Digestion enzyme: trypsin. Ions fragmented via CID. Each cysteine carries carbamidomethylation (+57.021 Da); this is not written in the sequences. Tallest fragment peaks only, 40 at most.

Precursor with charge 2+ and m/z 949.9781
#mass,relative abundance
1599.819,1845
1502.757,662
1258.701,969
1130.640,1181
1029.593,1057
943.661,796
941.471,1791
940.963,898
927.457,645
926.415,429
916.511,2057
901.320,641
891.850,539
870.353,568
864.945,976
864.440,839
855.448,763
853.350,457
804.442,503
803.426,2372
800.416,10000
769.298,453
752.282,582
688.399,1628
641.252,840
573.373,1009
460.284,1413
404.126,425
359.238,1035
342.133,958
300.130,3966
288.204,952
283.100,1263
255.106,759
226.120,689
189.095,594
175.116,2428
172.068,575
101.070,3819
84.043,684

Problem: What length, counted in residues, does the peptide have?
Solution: 17 residues long.

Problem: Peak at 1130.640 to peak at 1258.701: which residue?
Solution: A residue mass of 128.059, that of glutamine (Q), matches the observed gap of 128.061.

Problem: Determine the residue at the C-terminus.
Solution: Arginine, written R.

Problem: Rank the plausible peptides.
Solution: GNQPDEQTLLDDLTALR
Reliability: 0.99

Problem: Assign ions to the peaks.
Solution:
175.116  y1
288.204  y2
359.238  y3
460.284  y4
573.373  y5
688.399  y6
803.426  y7
916.511  y8
1029.593  y9
1130.640  y10
1258.701  y11
1502.757  y13
1599.819  y14
800.416  y14++
864.440  y15++
172.068  b2
300.130  b3
641.252  b6
769.298  b7
870.353  b8
855.448  y15-H2O++
283.100  b3-NH3
752.282  b7-NH3
940.963  p-H2O++
941.471  p-NH3++
226.120  int. QP
84.043  imm(E-H2O)
101.070  imm(Q)
864.945  y15++ isotope

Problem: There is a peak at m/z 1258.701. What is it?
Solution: The ion at m/z 1258.701 is y11, corresponding to the last 11 residues (QTLLDDLTALR), charge 1+.

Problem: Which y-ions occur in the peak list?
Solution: y1, y2, y3, y4, y5, y6, y7, y8, y9, y10, y11, y13, y14 and y15.